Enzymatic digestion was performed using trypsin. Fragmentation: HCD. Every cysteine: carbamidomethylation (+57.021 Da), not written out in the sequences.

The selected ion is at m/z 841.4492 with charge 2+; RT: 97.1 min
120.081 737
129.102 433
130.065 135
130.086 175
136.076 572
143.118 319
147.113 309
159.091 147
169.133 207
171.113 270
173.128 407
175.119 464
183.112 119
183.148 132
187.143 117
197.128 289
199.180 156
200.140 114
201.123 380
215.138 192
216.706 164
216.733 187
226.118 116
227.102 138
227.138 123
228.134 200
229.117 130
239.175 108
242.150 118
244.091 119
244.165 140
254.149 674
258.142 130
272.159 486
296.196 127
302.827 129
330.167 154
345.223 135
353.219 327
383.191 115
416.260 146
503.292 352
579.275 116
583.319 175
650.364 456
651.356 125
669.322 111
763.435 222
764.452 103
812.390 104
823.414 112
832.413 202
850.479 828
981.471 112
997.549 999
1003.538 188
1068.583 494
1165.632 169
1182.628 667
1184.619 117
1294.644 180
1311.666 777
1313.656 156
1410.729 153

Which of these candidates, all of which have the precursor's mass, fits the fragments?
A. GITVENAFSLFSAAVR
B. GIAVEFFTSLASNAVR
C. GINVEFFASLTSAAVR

A

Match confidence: 99%
Annotated peaks:
y1: 175.119
y3: 345.223
y4: 416.260
y5: 503.292
y6: 650.364
y7: 763.435
y8: 850.479
y9: 997.549
y10: 1068.583
y11: 1182.628
y12: 1311.666
y13: 1410.729
b2: 171.113
b3: 272.159
b8: 832.413
y12-NH3: 1294.644
b3-H2O: 254.149
b4-H2O: 353.219
a2: 143.118
a3: 244.165
TV-CO internal: 173.128
TV-H2O internal: 183.112
IT-CO internal: 187.143
IT-H2O internal: 197.128
TV internal: 201.123
IT internal: 215.138
VE internal: 229.117
AAV internal: 242.150
EN internal: 244.091
TVE internal: 330.167
F immonium: 120.081